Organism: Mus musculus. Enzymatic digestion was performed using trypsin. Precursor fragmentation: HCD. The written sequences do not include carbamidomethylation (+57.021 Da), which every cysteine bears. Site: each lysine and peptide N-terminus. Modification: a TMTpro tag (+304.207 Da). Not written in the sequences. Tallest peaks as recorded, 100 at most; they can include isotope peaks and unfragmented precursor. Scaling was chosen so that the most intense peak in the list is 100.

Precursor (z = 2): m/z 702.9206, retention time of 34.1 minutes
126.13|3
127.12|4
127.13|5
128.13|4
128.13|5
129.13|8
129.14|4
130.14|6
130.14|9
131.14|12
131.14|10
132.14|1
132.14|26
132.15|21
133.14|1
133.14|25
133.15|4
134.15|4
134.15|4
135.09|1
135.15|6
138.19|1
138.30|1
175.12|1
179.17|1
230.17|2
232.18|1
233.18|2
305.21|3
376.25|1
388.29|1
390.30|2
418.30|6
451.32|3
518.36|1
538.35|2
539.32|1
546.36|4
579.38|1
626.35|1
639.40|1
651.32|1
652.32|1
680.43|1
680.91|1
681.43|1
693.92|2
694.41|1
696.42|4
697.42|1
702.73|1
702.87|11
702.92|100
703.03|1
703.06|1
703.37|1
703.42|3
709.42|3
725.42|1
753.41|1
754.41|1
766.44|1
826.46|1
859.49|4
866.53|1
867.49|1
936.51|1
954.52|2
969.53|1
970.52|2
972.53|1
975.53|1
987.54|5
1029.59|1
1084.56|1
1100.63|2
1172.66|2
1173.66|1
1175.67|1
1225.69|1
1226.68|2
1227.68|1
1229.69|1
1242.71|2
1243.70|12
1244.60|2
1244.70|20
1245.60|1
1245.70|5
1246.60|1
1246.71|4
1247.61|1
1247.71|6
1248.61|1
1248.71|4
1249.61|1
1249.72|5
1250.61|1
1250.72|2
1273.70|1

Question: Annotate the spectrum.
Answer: 451.32 [y1] | 538.35 [y2] | 639.40 [y3] | 696.42 [y4] | 859.49 [y5] | 987.54 [y6] | 418.30 [b1] | 546.36 [b2] | 709.42 [b3] | 766.44 [b4] | 867.49 [b5] | 954.52 [b6] | 969.53 [y6-H2O] | 970.52 [y6-NH3] | 936.51 [b6-H2O] | 390.30 [a1] | 518.36 [a2] | 693.92 [parent-H2O^2] | 702.92 [parent^2] | 305.21 [intact tag] | 126.13 [reporter] | 127.12 [reporter] | 127.13 [reporter] | 128.13 [reporter] | 128.13 [reporter] | 129.13 [reporter] | 129.14 [reporter] | 130.14 [reporter] | 130.14 [reporter] | 131.14 [reporter] | 131.14 [reporter] | 132.14 [reporter] | 132.14 [reporter] | 132.15 [reporter] | 133.14 [reporter] | 133.14 [reporter] | 133.15 [reporter] | 134.15 [reporter] | 134.15 [reporter] | 135.15 [reporter] | 697.42 [y4 M+1]

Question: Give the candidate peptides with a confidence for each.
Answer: IQYGTSK (0.99)

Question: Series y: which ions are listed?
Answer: y1, y2, y3, y4, y5 and y6.

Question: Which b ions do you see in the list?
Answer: b1, b2, b3, b4, b5 and b6.